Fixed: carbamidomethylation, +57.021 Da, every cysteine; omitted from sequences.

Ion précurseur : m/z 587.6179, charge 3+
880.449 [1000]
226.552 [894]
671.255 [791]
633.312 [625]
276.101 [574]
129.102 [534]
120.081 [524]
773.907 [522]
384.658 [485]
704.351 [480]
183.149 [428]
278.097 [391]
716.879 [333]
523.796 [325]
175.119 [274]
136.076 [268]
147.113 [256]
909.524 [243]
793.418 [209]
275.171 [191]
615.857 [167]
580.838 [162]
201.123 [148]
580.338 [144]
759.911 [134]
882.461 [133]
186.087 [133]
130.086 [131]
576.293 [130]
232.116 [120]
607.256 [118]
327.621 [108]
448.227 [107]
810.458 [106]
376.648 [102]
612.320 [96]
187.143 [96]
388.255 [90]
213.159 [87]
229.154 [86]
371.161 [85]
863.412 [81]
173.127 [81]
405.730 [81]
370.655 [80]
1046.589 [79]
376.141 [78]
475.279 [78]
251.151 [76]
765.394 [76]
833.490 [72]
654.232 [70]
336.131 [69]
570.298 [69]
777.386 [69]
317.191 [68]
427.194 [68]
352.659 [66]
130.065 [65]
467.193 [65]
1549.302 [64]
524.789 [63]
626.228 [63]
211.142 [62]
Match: GM(ox)HSGANPISGNFSLGAK
Estimated probability: 85%
Alternatives: anything else, probability 15%
Modifications: oxidation on M2
Mass error: +0.4 ppm
Matched intensity: 36%
Bonds covered: 7 of 17
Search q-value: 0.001
From protein: Zn-dependent protease-like protein (Ferpe_1908, H9UEL4)
Protein positions: 360-377
Organism: Fervidobacterium pennivorans
Precursor neutral mass: 1759.832 Da
Residues the ladder does not order: G1-N7, G11-S14, G16-A17
Assignments:
147.113  y1
275.171  y3
388.255  y4
793.418  y8
880.449  y9
671.255  b7
336.131  b7^2
384.658  b8^2
129.102  y1-18
130.086  y1-17
201.123  y2-17
607.256  b7-64
654.232  b7-17
327.621  b7-17^2
376.141  b8-17^2
120.081  imm F

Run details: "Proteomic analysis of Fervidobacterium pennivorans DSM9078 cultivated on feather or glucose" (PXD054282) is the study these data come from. The sample was taken from Fervidobacterium pennivorans DSM 9078. Sample conditions: strain: DSM 9078; genome: CP003260. Proteins were proteolysed with trypsin. Measured on Orbitrap Exploris 480.